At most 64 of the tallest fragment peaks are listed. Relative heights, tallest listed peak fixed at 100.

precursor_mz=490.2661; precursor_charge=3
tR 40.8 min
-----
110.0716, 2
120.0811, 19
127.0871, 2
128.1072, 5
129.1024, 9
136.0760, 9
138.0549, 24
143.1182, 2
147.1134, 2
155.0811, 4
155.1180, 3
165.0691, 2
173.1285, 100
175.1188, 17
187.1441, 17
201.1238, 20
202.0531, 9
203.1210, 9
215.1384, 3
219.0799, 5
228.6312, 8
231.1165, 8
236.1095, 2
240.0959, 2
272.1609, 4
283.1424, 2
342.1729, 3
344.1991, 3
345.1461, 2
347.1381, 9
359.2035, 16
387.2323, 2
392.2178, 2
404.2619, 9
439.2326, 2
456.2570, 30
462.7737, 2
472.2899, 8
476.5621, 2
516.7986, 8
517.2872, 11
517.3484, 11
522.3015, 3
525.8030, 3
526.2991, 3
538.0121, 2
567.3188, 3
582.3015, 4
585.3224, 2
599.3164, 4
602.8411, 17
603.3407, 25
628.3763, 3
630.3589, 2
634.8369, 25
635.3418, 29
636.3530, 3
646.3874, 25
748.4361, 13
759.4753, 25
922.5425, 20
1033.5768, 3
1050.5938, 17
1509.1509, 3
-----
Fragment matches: 175.1188 -> y1, 404.2619 -> y3, 517.3484 -> y4, 646.3874 -> y5, 759.4753 -> y6, 922.5425 -> y7, 1050.5938 -> y8, 525.8030 -> y8++, 599.3164 -> y9++, 634.8369 -> y10++, 201.1238 -> b2, 272.1609 -> b3, 387.2323 -> y3-NH3, 628.3763 -> y5-H2O, 1033.5768 -> y8-NH3, 516.7986 -> y8-H2O++, 517.2872 -> y8-NH3++, 567.3188 -> y9-CH4SO++, 602.8411 -> y10-CH4SO++, 173.1285 -> a2, 187.1441 -> int. LT-CO, 215.1384 -> int. LT, 219.0799 -> int. AM(ox), 347.1381 -> int. AM(ox)Q, 136.0760 -> imm. Y, 603.3407 -> y10-CH4SO++ isotope, 635.3418 -> y10++ isotope
Match: SIAM(ox)QYLELTKR, 0.99
Elemental formula: C64H109N17O20S
Error: +0.6 ppm
Bond coverage: 9 of 11
Protein match: von Willebrand factor A domain-containing protein 8 (VWA8, A3KMH1)
Species: Homo sapiens

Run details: Source species: Homo sapiens. Proteins were cut into peptides with trypsin. Fragmentation was done with HCD.